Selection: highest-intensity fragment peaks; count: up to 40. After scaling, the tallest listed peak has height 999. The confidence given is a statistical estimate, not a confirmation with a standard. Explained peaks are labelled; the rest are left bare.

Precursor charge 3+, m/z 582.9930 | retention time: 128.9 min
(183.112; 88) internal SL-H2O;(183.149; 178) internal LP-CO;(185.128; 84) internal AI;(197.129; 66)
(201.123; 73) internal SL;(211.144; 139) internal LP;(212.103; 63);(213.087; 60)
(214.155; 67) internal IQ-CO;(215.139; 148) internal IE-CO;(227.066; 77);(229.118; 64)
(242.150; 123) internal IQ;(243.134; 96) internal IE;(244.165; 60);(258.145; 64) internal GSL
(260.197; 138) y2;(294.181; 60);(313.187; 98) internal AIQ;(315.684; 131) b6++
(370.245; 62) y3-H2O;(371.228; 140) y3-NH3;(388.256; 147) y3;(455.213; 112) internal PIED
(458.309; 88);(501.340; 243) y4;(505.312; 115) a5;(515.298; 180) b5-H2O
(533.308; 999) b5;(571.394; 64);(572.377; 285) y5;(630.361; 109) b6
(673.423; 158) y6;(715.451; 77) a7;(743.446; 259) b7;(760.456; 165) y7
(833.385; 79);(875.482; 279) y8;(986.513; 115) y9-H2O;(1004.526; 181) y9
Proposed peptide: KFGSLPIEDSTAIQIK - firm, 99%
PTMs: none | Molecular formula: C79H131N19O25 | Error: +0.5 ppm | Intensity explained: 88% | Species: Chlorobaculum tepidum | Order taken from the database: K1-L5, I15-K16

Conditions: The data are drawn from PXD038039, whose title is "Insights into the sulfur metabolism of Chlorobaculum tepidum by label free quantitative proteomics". Taxonomy: Chlorobaculum tepidum TLS. Conditions of this sample: material: whole cell lysate; time: 20 hours post incubation. The digesting enzyme was trypsin. Peptide fragmentation: HCD.